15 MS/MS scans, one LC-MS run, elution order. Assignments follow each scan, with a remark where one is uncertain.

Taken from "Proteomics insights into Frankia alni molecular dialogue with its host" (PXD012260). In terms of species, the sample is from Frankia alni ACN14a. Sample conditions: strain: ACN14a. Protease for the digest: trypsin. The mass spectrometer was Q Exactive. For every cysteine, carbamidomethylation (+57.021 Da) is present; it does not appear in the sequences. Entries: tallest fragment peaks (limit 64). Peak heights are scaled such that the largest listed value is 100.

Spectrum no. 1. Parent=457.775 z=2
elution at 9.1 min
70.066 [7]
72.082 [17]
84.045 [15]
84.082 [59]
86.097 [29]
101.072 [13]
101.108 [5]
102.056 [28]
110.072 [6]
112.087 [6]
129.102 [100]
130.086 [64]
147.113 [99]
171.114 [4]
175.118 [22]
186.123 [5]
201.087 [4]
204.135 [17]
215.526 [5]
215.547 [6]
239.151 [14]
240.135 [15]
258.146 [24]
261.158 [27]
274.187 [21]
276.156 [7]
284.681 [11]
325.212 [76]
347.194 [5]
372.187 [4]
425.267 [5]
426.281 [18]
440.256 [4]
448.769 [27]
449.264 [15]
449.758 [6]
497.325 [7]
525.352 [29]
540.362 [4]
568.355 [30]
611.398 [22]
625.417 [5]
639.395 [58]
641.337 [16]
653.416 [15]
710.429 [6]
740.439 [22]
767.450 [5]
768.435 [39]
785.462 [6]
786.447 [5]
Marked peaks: y1+ +K = 147.113; y2+ +E = 276.156; y3+ +A = 347.194; b4+ = 497.325; b5+ +A = 568.355; b5++ = 284.681; b6+ +A = 639.395; b7+ +E = 768.435; y1-H2O+ = 129.102; y1-NH3+ = 130.086; y2-H2O+ = 258.146; b2-NH3+ = 239.151; a5+ = 540.362; a6+ = 611.398; a7+ = 740.439; parent-H2O++ = 448.769; parent-NH3++ = 449.264; internal-AE = 201.087; imm. V = 72.082; imm. E-H2O = 84.045; imm. K-NH3 = 84.082; imm. L/I = 86.097; imm. Q = 101.072; imm. K = 101.108; imm. E = 102.056; imm. R-NH3 = 112.087
Plausible peptides:
* VRQLAAEK	98%
From protein: Polyribonucleotide nucleotidyltransferase (pnp, Q0RDT1)
Species: Frankia alni
Residues the ladder does not order: V1-L4
Another precursor seems to contribute: RVVAVQGGK, charge 2, m/z 457.28; its peaks: y2+ = 204.135; y3+ = 261.158; b4+ = 426.281; b5+ = 525.352; b7+ = 710.429; b8+ = 767.450

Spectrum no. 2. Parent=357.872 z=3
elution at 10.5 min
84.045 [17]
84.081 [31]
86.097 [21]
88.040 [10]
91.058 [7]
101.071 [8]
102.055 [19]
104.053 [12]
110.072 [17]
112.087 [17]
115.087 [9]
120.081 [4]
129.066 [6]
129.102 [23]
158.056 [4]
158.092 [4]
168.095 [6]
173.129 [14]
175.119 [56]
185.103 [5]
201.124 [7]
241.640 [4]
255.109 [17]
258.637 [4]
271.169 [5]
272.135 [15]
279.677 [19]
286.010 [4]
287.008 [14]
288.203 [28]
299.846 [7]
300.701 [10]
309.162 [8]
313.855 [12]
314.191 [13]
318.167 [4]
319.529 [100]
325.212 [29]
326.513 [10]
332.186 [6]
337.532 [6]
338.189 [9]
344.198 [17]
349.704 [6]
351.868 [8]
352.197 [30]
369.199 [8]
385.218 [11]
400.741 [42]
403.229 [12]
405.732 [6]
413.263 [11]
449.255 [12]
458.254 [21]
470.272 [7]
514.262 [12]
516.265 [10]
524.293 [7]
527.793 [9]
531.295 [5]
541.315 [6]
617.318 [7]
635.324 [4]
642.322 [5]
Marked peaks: y1+ +R = 175.119; y4++ +QVR = 279.677; y5++ +E = 344.198; y6++ +L = 400.741; y7+++ +R = 319.529; b2+ +DR = 272.135; b3+ +L = 385.218; b4+ +E = 514.262; b5+ +Q = 642.322; y1-NH3+ = 158.092; y2-NH3+ = 314.191; y3-NH3+ = 413.263; y4-NH3+ = 541.315; b2-NH3+ = 255.109; a1+ = 88.040; parent-H2O+++ = 351.868; parent-NH3+++ = 352.197; imm. E-H2O = 84.045; imm. L/I = 86.097; imm. Q = 101.071; imm. E = 102.055; imm. R-NH3 = 112.087
Plausible peptides:
* DRLEQVRR	99%
From protein: Hydrolase (FRAAL6554, Q0RBK7)
Species: Frankia alni
Residues the ladder does not order: V6-R7

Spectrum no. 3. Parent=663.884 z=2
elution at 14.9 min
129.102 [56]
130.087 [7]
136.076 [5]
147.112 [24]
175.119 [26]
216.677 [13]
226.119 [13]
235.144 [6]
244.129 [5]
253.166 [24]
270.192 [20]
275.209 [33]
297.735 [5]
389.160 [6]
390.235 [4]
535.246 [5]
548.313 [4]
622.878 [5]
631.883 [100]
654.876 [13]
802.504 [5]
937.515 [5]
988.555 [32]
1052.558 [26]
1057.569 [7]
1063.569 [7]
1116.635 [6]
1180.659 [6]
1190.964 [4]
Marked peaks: y1+ +K = 147.112; y2+ +K = 275.209; y3+ +D = 390.235; y10+ = 1057.569; b2+ +LR = 270.192; b9+ = 937.515; b10+ +D = 1052.558; b11+ +K = 1180.659; y1-H2O+ = 129.102; y1-NH3+ = 130.087; b2-NH3+ = 253.166; b10-CH4SO+ = 988.555; parent-CH4SO++ = 631.883; parent-H2O++ = 654.876
Plausible peptides:
* LRPGPVM[Oxidation]VADKK	90%
From protein: NADH-quinone oxidoreductase subunit D (nuoD, Q0RRW5)
Species: Frankia alni
Residues the ladder does not order: L1-R2, P3-A9

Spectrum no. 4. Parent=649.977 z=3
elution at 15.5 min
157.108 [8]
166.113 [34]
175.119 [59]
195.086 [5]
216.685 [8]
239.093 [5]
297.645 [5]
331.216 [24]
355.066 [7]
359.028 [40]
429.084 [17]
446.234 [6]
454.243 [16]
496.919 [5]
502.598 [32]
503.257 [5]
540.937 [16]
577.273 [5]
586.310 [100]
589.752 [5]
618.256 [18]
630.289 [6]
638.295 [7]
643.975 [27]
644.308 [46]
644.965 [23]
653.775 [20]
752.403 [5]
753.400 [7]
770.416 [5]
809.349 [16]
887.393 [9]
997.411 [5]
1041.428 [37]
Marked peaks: y1+ +R = 175.119; y2+ +R = 331.216; y2++ = 166.113; y3+ +D = 446.234; y7+ = 770.416; y8++ +H = 454.243; y13++ = 753.400; y14+++ +D = 540.937; b9+ = 1041.428; b10++ +H = 589.752; b11++ +G = 618.256; b12++ +A = 653.775; b15++ +PVD = 809.349; b16++ +R = 887.393; y1-H2O+ = 157.108; y7-H2O+ = 752.403; parent-H2O+++ = 643.975; parent-NH3+++ = 644.308; internal-HG = 195.086
Plausible peptides:
* [Gln->pyro-Glu]-QTDDGRFTHHGAPVDRR	90%
From protein: Leucine--tRNA ligase (leuS, Q0RCJ1)
Species: Frankia alni
Residues the ladder does not order: Q1-D3, G5-H9, P13-V14

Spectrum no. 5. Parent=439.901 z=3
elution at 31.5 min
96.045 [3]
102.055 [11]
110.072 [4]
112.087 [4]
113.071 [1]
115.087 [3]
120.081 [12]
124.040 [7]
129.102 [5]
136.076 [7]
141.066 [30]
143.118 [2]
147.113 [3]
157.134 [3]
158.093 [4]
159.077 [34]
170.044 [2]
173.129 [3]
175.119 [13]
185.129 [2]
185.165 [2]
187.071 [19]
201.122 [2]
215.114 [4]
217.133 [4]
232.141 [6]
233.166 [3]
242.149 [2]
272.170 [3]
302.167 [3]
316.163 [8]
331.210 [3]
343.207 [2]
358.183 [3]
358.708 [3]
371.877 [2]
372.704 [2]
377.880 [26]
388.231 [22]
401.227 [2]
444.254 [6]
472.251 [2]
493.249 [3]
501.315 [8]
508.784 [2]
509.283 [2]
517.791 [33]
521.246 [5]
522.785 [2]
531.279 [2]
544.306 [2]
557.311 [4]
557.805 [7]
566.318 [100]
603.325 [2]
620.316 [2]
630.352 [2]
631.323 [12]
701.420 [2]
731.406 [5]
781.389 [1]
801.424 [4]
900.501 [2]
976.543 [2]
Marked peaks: y1+ +R = 175.119; y2+ +G = 232.141; y3+ +V = 331.210; y4+ +G = 388.231; y5+ +I = 501.315; y6+ +E = 630.352; y7+ +T = 731.406; y8++ +R = 444.254; y9++ +F = 517.791; y10++ +P = 566.318; y10+++ = 377.880; b2+ +GE = 187.071; y1-NH3+ = 158.093; y2-NH3+ = 215.114; y9-H2O++ = 508.784; y9-NH3++ = 509.283; y10-H2O++ = 557.311; y10-NH3++ = 557.805; a2+ = 159.077; internal-PFR = 401.227; internal-PFRTE = 631.323; imm. E = 102.055; imm. R-NH3 = 112.087; imm. F = 120.081
Plausible peptides:
* GEPFRTEIGVGR	99%
From protein: Peptidyl-prolyl cis-trans isomerase (fklB, Q0RKE4)
Species: Frankia alni
Residues the ladder does not order: G1-E2

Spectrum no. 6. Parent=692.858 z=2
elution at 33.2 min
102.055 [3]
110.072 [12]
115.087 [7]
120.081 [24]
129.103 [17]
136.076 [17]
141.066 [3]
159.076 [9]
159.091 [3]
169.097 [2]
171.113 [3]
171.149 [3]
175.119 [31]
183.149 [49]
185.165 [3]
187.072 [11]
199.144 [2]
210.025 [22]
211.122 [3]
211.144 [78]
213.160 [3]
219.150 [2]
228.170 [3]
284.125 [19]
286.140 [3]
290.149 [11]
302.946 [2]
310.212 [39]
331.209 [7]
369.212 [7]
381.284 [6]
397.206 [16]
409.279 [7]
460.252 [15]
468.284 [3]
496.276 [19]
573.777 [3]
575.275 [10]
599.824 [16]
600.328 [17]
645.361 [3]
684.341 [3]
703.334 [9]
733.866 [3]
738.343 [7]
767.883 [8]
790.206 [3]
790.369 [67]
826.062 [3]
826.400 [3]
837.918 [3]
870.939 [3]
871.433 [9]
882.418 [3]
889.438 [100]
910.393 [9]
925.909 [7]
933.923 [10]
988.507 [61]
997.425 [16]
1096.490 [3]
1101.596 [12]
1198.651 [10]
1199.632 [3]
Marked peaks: y1+ +R = 175.119; y3+ +GV = 331.209; y4+ +E = 460.252; y5+ +D = 575.275; y6+ +Q = 703.334; y7+ +S = 790.369; y8+ +V = 889.438; y9+ +V = 988.507; y10+ +L = 1101.596; y11+ +P = 1198.651; y11++ = 599.824; b2+ +GE = 187.072; b3+ +P = 284.125; b4+ +L = 397.206; b5+ +V = 496.276; y8-H2O+ = 871.433; a2+ = 159.076; a4+ = 369.212; a5+ = 468.284; parent-NH3++ = 684.341; internal-VV-CO = 171.149; internal-PL-CO = 183.149; internal-LV-CO = 185.165; internal-VV = 199.144; internal-PL = 211.144; internal-LV = 213.160; internal-EGV = 286.140; internal-PLV = 310.212; internal-PLVV = 409.279; imm. E = 102.055; y11++ M+1 = 600.328
Plausible peptides:
* GEPLVVSQDEGVR	99%
From protein: Probable acetyl-CoA acetyltransferase (atoB, Q0RDD4)
Species: Frankia alni
Residues the ladder does not order: G1-E2, G11-V12

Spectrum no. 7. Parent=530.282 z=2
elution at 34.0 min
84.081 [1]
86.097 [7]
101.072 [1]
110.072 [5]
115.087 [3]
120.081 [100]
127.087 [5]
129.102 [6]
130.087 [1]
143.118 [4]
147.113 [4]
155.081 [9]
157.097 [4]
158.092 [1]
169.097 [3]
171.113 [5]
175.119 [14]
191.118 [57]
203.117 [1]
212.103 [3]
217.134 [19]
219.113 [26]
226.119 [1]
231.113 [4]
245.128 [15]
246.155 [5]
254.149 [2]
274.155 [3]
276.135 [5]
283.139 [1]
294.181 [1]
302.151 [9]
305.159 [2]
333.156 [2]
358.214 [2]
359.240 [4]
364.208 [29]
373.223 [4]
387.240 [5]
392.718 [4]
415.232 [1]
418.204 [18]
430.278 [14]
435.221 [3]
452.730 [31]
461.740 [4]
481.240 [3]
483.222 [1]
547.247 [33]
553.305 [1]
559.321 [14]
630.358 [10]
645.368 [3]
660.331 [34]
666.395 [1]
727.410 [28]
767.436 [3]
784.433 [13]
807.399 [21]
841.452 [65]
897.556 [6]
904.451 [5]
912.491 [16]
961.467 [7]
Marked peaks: y1+ +R = 175.119; y2+ +A = 246.155; y3+ +L = 359.240; y4+ +A = 430.278; y5+ +E = 559.321; y6+ +A = 630.358; y7+ +P = 727.410; y7++ = 364.208; y8+ +G = 784.433; y8++ = 392.718; y9+ +G = 841.452; y10+ +A = 912.491; b2+ +FA = 219.113; b3+ +G = 276.135; b4+ +G = 333.156; y1-NH3+ = 158.092; a2+ = 191.118; a4+ = 305.159; internal-GP-CO = 127.087; internal-GP = 155.081; internal-PA = 169.097; internal-GGP = 212.103; internal-GPA = 226.119; internal-AGGP = 283.139; imm. L/I = 86.097; imm. F = 120.081
Plausible peptides:
* FAGGPAEALAR	99%
From protein: Argininosuccinate lyase (argH, Q0RFB3)
Species: Frankia alni
Residues the ladder does not order: none

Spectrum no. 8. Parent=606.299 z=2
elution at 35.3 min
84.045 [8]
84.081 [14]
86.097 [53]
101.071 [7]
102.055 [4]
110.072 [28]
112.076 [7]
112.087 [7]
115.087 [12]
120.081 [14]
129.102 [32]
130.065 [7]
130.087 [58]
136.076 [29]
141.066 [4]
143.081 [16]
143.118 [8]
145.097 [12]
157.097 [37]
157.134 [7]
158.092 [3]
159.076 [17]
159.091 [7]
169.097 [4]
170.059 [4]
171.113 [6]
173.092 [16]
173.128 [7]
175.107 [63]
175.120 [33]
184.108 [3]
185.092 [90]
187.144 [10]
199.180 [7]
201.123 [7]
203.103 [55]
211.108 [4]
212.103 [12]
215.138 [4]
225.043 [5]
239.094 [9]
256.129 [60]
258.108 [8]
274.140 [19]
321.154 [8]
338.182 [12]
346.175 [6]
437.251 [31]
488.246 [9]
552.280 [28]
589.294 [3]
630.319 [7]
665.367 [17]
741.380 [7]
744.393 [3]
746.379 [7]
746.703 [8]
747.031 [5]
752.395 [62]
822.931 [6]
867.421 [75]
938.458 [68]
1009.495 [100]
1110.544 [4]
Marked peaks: y1+ +R = 175.120; y2+ +Y = 338.182; y3+ +V = 437.251; y4+ +D = 552.280; y5+ +L = 665.367; y6+ +S = 752.395; y7+ +D = 867.421; y8+ +A = 938.458; y9+ +A = 1009.495; y10+ +T = 1110.544; b2+ +TT = 203.103; b3+ +A = 274.140; y1-NH3+ = 158.092; y2-NH3+ = 321.154; b2-H2O+ = 185.092; b3-H2O+ = 256.129; a2+ = 175.107; internal-AA-CO = 115.087; internal-AA = 143.081; internal-TA-CO = 145.097; internal-TA = 173.092; internal-SL-CO = 173.128; internal-SL = 201.123; internal-AAD = 258.108; imm. L/I = 86.097; imm. R-NH3 = 112.087; imm. Y = 136.076
Plausible peptides:
* TTAADSLDVYR	99%
From protein: Anthranilate synthase component 1 (trpE, Q0RFX6)
Species: Frankia alni
Residues the ladder does not order: none

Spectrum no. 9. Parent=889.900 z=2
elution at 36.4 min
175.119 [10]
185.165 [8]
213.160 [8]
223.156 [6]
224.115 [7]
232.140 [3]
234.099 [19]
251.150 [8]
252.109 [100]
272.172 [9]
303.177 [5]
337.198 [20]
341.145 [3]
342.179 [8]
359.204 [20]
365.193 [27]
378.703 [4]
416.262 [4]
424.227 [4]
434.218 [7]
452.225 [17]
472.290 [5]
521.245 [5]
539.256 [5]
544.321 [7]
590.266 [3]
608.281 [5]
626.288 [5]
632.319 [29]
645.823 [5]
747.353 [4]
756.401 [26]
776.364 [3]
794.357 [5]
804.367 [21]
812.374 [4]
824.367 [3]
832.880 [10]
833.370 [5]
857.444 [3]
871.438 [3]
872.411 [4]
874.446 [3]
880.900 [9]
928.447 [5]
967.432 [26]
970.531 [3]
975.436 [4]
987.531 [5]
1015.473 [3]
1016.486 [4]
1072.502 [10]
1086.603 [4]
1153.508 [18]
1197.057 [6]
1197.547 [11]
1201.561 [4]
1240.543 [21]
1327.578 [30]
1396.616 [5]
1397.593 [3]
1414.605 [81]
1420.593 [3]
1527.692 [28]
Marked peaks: y1+ +R = 175.119; y3+ +PS = 359.204; y4+ +L = 472.290; y5+ +C = 632.319; y6+ +D = 747.353; y7+ +G = 804.367; y8+ +Y = 967.432; y9+ +W = 1153.508; y10+ +S = 1240.543; y11+ +S = 1327.578; y12+ +S = 1414.605; y13+ +L = 1527.692; y14++ +H = 832.880; b3+ +GGH = 252.109; b4+ +L = 365.193; b5+ +S = 452.225; b6+ +S = 539.256; b7+ +S = 626.288; b8+ +W = 812.374; b9+ +Y = 975.436; b13+ = 1420.593; y3-NH3+ = 342.179; y12-NH3+ = 1397.593; y14-NH3++ = 824.367; b3-H2O+ = 234.099; b5-H2O+ = 434.218; b6-H2O+ = 521.245; b7-H2O+ = 608.281; b8-H2O+ = 794.357; a3+ = 224.115; a4+ = 337.198; a5+ = 424.227; parent-H2O++ = 880.900; internal-HL-CO = 223.156; internal-HL = 251.150
Plausible peptides:
* GGHLSSSWYGDCLPSR	99%
From protein: NAD/mycothiol-dependent formaldehyde dehydrogenase (MD-FALDH) (FRAAL2245, Q0RNJ4)
Species: Frankia alni
Residues the ladder does not order: P14-S15

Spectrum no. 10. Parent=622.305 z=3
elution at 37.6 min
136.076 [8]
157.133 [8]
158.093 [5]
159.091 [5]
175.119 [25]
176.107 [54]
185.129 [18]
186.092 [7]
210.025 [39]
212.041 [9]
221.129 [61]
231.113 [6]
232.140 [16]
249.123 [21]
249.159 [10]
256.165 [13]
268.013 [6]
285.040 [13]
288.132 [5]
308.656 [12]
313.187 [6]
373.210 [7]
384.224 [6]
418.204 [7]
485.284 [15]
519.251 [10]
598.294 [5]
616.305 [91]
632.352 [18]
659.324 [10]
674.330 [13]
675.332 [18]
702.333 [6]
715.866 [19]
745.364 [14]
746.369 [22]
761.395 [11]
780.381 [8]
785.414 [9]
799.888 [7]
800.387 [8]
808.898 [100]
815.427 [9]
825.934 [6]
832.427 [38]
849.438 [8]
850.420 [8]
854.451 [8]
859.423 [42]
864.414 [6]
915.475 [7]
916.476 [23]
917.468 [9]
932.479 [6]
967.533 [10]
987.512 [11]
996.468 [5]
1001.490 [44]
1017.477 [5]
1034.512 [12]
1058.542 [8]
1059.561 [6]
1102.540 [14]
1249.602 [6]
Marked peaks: y1+ +R = 175.119; y2+ +G = 232.140; y4+ +GE = 418.204; y5+ +T = 519.251; y6+ +P = 616.305; y6++ = 308.656; y12++ = 659.324; y13++ +L = 715.866; y14++ +E = 780.381; y15++ +G = 808.898; y16++ +T = 859.423; b2+ +FT = 249.123; b11+ = 1249.602; y1-NH3+ = 158.093; y6-H2O+ = 598.294; y15-H2O++ = 799.888; y15-NH3++ = 800.387; y16-H2O++ = 850.420; b2-H2O+ = 231.113; b3-H2O+ = 288.132; a2+ = 221.129
Plausible peptides:
* FTGELTRLDTDPTGEGR	99%
From protein: Succinate-semialdehyde dehydrogenase I, NADP-dependent (FRAAL6082, Q0RCW8)
Species: Frankia alni
Residues the ladder does not order: T6-D11, G14-E15

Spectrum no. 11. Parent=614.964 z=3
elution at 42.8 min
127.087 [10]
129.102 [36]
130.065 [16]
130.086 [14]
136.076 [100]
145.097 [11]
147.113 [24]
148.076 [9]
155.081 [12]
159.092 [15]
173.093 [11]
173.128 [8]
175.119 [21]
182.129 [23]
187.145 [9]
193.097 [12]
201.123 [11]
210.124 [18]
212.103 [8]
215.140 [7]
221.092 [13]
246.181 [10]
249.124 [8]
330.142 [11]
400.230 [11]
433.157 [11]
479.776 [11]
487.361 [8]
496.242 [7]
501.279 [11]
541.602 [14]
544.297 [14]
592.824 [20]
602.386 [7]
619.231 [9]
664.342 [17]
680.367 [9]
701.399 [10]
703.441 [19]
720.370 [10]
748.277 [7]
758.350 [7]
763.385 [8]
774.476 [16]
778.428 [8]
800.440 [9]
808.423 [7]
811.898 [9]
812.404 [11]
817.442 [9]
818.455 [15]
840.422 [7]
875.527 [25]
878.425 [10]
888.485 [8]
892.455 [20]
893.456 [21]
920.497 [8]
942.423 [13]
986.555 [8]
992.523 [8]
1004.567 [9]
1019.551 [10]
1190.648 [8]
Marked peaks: y1+ +K = 147.113; y2+ +V = 246.181; y4+ +KI = 487.361; y5+ +D = 602.386; y6+ +T = 703.441; y7+ +A = 774.476; y8+ +T = 875.527; y9+ +E = 1004.567; y10+ +W = 1190.648; y13++ +GM[Oxidation]M = 763.385; y14++ +P = 811.898; y14+++ = 541.602; y15++ +G = 840.422; b2+ +YG = 221.092; y1-H2O+ = 129.102; y1-NH3+ = 130.086; y9-H2O+ = 986.555; a2+ = 193.097; internal-GPG = 212.103; internal-PGM[Oxidation]M = 433.157; internal-PGM[Oxidation]MWE = 748.277; imm. Y = 136.076; imm. W = 159.092; y14++ M+1 = 812.404
Plausible peptides:
* YGPGM[Oxidation]MWETATDKIVK	55%
* YGPGMM[Oxidation]WETATDKIVK	45%
From protein: Adrenodoxin reductase (FRAAL2849, Q0RLW0)
Species: Frankia alni

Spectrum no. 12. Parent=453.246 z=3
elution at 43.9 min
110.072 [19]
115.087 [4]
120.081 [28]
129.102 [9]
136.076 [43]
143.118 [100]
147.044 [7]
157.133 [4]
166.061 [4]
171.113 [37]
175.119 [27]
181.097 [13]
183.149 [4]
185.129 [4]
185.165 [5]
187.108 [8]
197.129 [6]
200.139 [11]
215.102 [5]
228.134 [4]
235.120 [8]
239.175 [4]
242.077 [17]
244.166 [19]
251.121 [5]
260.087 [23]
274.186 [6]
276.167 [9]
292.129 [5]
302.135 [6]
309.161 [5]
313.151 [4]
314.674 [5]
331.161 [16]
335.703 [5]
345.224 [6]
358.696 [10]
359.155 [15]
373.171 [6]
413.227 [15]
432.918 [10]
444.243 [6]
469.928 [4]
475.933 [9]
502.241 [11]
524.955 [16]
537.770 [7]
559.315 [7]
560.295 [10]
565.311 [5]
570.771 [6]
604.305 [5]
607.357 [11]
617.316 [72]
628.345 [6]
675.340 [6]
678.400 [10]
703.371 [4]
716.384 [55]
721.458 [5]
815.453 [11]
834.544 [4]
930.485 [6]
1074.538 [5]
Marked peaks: y1+ +R = 175.119; y2+ +T = 276.167; y3+ +H = 413.227; y4+ +F = 560.295; y5+ +G = 617.316; y5++ = 309.161; y6+ +V = 716.384; y6++ = 358.696; y7+ +V = 815.453; y8+ +D = 930.485; y10+ +GS = 1074.538; y10++ = 537.770; b2+ +GL = 171.113; a2+ = 143.118; internal-DV-CO = 187.108; internal-DV = 215.102; internal-GSD-H2O = 242.077; internal-GSD = 260.087; internal-SDV = 302.135; internal-GSDV = 359.155; internal-LGSD = 373.171; imm. H = 110.072; imm. F = 120.081
Plausible peptides:
* GLLGSDVVGFHTR	99%
From protein: Alpha,alpha-trehalose-phosphate synthase [UDP-forming] 1 (Trehalose-6-phosphate synthase) (UDP-glucose-glucosephosphate glucosyltransferase) (FRAAL2283, Q0RNF6)
Species: Frankia alni
Residues the ladder does not order: G1-L2, G4-S5

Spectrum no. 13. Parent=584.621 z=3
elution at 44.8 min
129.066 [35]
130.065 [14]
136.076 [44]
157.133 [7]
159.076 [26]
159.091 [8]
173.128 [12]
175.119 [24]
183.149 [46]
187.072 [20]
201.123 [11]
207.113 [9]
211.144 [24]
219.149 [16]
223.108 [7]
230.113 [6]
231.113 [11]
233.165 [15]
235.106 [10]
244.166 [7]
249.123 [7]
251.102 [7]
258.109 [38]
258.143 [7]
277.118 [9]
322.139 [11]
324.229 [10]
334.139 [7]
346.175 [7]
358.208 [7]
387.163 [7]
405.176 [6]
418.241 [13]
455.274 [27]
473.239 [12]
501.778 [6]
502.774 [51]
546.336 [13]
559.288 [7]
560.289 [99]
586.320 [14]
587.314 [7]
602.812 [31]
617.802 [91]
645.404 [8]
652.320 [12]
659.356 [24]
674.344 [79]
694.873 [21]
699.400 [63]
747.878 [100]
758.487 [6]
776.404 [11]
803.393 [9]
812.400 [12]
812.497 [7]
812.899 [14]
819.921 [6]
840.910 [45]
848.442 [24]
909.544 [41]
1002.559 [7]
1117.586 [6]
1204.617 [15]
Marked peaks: y1+ +R = 175.119; y5+ = 652.320; y7+ +PV = 848.442; y8++ +R = 502.774; y9++ +D = 560.289; y10++ +D = 617.802; y11++ +I = 674.344; y12++ +F = 747.878; y13++ +E = 812.400; y14++ +G = 840.910; b2+ +AG = 129.066; b3+ +E = 258.109; b4+ +F = 405.176; y13-H2O++ = 803.393; b4-H2O+ = 387.163; a3+ = 230.113; internal-GE-CO = 159.076; internal-GE = 187.072; internal-EF-CO = 249.123; internal-EF = 277.118; internal-GEF = 334.139; imm. Y = 136.076; imm. W = 159.091; y13++ M+1 = 812.899
Plausible peptides:
* AGEFIDDRPVGYWAR	99%
From protein: Integral membrane export protein (FRAAL0423, Q0RTK0)
Species: Frankia alni
Residues the ladder does not order: P9-V10, G11-A14
Another precursor seems to contribute: LSYALSDEDLVKGVSR, charge 3, m/z 584.64; its peaks: b2+ = 201.123; y4+ = 418.241; y5+ = 546.336; y6+ = 645.404; y7+ = 758.487; y9+ = 1002.559; y10+ = 1117.586; y11+ = 1204.617

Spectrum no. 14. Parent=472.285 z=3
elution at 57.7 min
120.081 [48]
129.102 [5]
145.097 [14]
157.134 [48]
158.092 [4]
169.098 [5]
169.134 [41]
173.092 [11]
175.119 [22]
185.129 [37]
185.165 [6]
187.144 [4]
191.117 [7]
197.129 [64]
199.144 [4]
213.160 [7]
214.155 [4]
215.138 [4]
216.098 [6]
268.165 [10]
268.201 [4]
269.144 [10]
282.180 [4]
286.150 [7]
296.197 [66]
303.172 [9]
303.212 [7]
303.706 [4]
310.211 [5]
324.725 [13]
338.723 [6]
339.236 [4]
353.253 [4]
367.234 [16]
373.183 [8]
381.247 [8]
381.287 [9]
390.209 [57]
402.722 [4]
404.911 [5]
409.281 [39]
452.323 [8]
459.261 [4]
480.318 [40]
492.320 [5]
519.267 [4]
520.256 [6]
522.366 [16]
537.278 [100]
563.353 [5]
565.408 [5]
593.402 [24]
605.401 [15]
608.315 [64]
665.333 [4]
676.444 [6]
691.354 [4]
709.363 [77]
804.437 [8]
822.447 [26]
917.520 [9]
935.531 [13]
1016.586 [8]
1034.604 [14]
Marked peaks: y1+ +R = 175.119; y3+ +SQ = 390.209; y4+ +F = 537.278; y4++ = 269.144; y5+ +A = 608.315; y6+ +T = 709.363; y7+ +L = 822.447; y8+ +I = 935.531; y9+ +V = 1034.604; b2+ +IA = 185.129; b3+ +P = 282.180; b4+ +V = 381.247; b5+ +V = 480.318; b6+ +I = 593.402; y1-NH3+ = 158.092; y2-NH3+ = 286.150; y3-NH3+ = 373.183; y4-H2O+ = 519.267; y4-NH3+ = 520.256; y6-H2O+ = 691.354; y7-H2O+ = 804.437; y7-H2O++ = 402.722; y8-H2O+ = 917.520; y8-H2O++ = 459.261; y9-H2O+ = 1016.586; a2+ = 157.134; a4+ = 353.253; a5+ = 452.323; a6+ = 565.408; internal-TA-CO = 145.097; internal-AP = 169.098; internal-PV-CO = 169.134; internal-TA = 173.092; internal-VI-CO = 185.165; internal-LT-CO = 187.144; internal-PV = 197.129; internal-VV = 199.144; internal-VI = 213.160; internal-LT = 215.138; internal-SQ = 216.098; internal-APV = 268.165; internal-PVV = 296.197; internal-APVV = 367.234; internal-PVVI = 409.281; internal-PVVIL = 522.366; imm. F = 120.081
Plausible peptides:
* IAPVVILTAFSQR	99%
From protein: Transcriptional regulatory protein PdtaR (FRAAL4619, Q0RGX5)
Species: Frankia alni
Residues the ladder does not order: I1-A2, S11-Q12

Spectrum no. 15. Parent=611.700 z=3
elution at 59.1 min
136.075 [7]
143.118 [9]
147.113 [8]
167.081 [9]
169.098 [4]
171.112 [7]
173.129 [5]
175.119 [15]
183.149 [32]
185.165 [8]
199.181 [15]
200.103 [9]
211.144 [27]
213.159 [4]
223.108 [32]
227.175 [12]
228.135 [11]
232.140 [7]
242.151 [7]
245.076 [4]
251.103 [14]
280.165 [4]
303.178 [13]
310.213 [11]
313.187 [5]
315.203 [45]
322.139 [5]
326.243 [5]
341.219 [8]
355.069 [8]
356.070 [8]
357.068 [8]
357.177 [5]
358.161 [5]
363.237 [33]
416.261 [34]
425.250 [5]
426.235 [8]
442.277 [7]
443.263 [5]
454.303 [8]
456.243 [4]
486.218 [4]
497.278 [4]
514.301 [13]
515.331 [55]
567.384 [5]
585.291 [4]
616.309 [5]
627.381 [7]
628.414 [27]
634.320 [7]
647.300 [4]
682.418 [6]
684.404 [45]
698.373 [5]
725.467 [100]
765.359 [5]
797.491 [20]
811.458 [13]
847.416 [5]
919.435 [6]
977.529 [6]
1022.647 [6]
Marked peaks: y1+ +R = 175.119; y2+ +G = 232.140; y3+ +A = 303.178; y4+ +L = 416.261; y5+ +V = 515.331; y6+ +L = 628.414; y7+ +P = 725.467; y7++ = 363.237; b2+ +LI = 227.175; b3+ +V = 326.243; b4+ +Q = 454.303; b5+ +L = 567.384; b6+ +D = 682.418; b7+ +E = 811.458; b9-H2O+ = 977.529; a2+ = 199.181; internal-LP-CO = 183.149; internal-IV-CO = 185.165; internal-LP = 211.144; internal-IV = 213.159; internal-VQ = 228.135; internal-QL = 242.151; internal-DE = 245.076; internal-PLV = 310.213; internal-IVQ = 341.219; internal-QLD = 357.177; internal-LDE = 358.161; internal-VQLD = 456.243; internal-QLDE = 486.218
Plausible peptides:
* LIVQLDEPSLPLVLAGR	99%
From protein: Uncharacterized protein (FRAAL5860, Q0RDH7)
Species: Frankia alni
Residues the ladder does not order: P8-L10